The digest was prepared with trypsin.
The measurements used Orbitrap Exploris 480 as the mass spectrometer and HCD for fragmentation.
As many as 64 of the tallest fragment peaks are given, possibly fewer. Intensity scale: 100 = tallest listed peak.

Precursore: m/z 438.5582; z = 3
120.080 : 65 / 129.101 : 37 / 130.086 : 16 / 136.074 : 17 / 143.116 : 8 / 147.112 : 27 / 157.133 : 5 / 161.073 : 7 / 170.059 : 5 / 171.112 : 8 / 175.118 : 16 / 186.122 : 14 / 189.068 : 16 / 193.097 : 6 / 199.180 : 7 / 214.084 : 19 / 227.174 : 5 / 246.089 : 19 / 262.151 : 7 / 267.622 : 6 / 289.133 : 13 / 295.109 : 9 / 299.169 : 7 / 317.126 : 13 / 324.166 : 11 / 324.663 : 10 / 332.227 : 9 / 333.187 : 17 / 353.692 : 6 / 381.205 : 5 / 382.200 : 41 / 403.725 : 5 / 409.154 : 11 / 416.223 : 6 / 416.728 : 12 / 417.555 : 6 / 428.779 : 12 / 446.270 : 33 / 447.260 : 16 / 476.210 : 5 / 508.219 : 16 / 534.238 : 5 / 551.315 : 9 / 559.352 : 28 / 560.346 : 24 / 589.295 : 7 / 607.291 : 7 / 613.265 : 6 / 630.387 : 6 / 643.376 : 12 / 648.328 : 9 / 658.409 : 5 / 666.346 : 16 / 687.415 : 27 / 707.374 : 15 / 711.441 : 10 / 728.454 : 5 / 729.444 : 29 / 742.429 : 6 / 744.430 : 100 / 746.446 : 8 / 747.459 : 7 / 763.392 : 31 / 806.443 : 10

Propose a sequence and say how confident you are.
  FM[Oxidation]NVVM[Oxidation]LDGKK 99%

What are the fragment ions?
120.080 -> imm(F), 129.101 -> y1-18, 130.086 -> y1-17, 147.112 -> y1, 295.109 -> b2, 332.227 -> y3, 403.725 -> y7^2+, 409.154 -> b3, 447.260 -> y4, 508.219 -> b4, 560.346 -> y5, 607.291 -> b5, 643.376 -> y6-64, 707.374 -> y6, 806.443 -> y7